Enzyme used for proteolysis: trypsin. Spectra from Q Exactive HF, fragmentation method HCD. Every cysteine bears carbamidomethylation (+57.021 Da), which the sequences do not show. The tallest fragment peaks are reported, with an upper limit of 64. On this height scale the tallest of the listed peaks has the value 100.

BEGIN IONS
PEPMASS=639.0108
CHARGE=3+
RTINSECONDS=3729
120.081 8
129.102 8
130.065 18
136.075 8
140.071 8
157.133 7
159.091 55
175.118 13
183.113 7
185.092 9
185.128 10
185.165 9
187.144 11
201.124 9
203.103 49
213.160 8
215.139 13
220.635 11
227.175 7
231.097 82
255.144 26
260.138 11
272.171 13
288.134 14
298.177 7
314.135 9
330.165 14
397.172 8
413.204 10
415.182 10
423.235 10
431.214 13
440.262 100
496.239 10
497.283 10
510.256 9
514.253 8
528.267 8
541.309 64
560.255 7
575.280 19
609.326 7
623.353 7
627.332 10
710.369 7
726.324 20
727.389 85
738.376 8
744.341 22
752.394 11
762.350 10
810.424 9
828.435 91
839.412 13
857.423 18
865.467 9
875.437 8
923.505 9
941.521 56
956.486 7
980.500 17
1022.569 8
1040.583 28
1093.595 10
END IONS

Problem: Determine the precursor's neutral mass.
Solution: From (m/z − 1.00728) × 3 we get 1914.011 Da.

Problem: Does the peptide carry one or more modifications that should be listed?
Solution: None to report.

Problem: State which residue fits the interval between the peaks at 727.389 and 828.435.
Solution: The two peaks differ by 101.046; this matches threonine (T), residue mass 101.048.

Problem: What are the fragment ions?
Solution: 175.118 -> y1, 272.171 -> y2, 440.262 -> y4, 220.635 -> y4++, 541.309 -> y5, 727.389 -> y6, 828.435 -> y7, 941.521 -> y8, 1040.583 -> y9, 231.097 -> b2, 330.165 -> b3, 431.214 -> b4, 560.255 -> b5, 762.350 -> b7, 875.437 -> b8, 255.144 -> y2-NH3, 423.235 -> y4-NH3, 810.424 -> y7-H2O, 923.505 -> y8-H2O, 1022.569 -> y9-H2O, 413.204 -> b4-H2O, 744.341 -> b7-H2O, 857.423 -> b8-H2O, 956.486 -> b9-H2O, 203.103 -> a2, 183.113 -> int. VT-H2O, 185.165 -> int. IV-CO, 187.144 -> int. TI-CO, 201.124 -> int. VT, 213.160 -> int. IV, 215.139 -> int. TI, 260.138 -> int. TW-CO, 288.134 -> int. TW, 159.091 -> imm W

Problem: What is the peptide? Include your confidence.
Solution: TEVTETTIVITWTPAPR (high)

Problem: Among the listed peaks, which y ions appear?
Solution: y1, y2, y4, y5, y6, y7, y8 and y9.

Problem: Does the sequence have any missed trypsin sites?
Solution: Count: 0.

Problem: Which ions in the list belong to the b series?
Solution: b2, b3, b4, b5, b7 and b8.

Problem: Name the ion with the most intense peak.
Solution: That's y4 at m/z 440.262, in other words the last 4 residues (PAPR), charge 1+.